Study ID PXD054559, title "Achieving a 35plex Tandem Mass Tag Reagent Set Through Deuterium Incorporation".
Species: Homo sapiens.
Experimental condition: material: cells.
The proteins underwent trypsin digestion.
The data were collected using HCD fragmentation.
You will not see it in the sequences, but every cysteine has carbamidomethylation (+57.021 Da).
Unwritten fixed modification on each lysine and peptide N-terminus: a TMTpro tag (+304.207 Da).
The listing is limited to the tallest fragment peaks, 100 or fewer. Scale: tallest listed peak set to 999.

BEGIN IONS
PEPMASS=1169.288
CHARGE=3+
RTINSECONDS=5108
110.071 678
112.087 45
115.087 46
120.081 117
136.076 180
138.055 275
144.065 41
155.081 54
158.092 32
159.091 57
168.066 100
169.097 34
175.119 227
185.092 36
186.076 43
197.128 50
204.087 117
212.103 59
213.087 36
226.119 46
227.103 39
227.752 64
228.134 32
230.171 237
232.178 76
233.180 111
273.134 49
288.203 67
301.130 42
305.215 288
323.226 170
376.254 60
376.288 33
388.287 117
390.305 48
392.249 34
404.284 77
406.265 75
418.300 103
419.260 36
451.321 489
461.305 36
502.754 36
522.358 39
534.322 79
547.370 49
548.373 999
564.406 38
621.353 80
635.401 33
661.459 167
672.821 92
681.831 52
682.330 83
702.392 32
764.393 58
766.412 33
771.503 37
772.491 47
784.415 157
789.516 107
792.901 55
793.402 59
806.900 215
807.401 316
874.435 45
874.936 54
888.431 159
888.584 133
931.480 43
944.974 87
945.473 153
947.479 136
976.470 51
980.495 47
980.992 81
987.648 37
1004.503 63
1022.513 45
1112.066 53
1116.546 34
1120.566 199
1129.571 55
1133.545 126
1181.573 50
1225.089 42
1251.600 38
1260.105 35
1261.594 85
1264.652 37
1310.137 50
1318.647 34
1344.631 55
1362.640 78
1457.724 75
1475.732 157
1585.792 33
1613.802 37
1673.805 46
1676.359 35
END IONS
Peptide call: TGASYYGEQTLHYIATNGESAVVQLPK
Reliability: 0.99
PTMs: only the fixed ones
Formula: C145[13C]14H247N35[15N]4O49
Monoisotopic mass: 3504.8386 Da
Source protein: Eukaryotic translation initiation factor 2A (EIF2A, Q9BY44)
Protein's organism: Homo sapiens
Neutral mass: 3504.842 Da
Assigned peaks: 110.071 -> H immonium, 136.076 -> Y immonium, 228.134 -> int(VQ), 273.134 -> int(HY-CO), 301.130 -> int(HY), 305.215 -> tag ion, 406.265 -> b1, 451.321 -> y1, 534.322 -> b3, 548.373 -> y2, 621.353 -> b4, 661.459 -> y3, 766.412 -> b5-H2O, 771.503 -> y4-H2O, 772.491 -> y4-NH3, 784.415 -> b5, 789.516 -> y4, 806.900 -> b12^2+, 807.401 -> b12^2+ 13C, 888.431 -> b13^2+, 888.584 -> y5, 944.974 -> b14^2+, 945.473 -> b14^2+ 13C, 947.479 -> b6, 980.495 -> b15^2+, 980.992 -> b15^2+ 13C, 987.648 -> y6, 1004.503 -> b7, 1116.546 -> b18^2+, 1133.545 -> b8, 1251.600 -> b21-NH3^2+, 1260.105 -> b21^2+, 1261.594 -> b9, 1344.631 -> b10-H2O, 1362.640 -> b10, 1457.724 -> b11-H2O, 1475.732 -> b11